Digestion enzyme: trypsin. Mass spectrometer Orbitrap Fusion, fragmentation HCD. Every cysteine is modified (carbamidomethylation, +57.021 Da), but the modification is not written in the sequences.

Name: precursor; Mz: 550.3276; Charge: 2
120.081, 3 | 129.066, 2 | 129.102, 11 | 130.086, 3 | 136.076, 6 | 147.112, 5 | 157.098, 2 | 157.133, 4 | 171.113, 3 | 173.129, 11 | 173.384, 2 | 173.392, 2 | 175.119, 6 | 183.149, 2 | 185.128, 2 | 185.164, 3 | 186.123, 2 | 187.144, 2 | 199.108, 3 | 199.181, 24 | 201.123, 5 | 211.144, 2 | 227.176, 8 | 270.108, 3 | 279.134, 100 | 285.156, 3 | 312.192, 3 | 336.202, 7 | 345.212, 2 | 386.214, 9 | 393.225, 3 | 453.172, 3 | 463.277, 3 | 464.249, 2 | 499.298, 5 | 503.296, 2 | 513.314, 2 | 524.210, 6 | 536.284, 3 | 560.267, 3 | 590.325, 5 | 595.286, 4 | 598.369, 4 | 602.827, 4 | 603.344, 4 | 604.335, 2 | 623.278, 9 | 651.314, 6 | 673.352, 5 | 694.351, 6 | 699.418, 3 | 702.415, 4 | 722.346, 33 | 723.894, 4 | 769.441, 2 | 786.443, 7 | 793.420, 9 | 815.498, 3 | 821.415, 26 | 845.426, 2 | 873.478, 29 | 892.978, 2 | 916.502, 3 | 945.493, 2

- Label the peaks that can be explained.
  873.48	y8
199.18	a2
386.21	y3
227.18	b2
786.44	y7
175.12	y1
499.30	y4
598.37	y5
699.42	y6

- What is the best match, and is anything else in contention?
  LISSTVIPNR, probability 99%

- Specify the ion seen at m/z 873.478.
  You are looking at y8 at m/z 873.478, which corresponds to the last 8 residues (SSTVIPNR), charge 1+.

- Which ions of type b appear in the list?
  b2.

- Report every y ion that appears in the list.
  y1, y3, y4, y5, y6, y7 and y8.

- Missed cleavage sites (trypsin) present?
  Count: 0.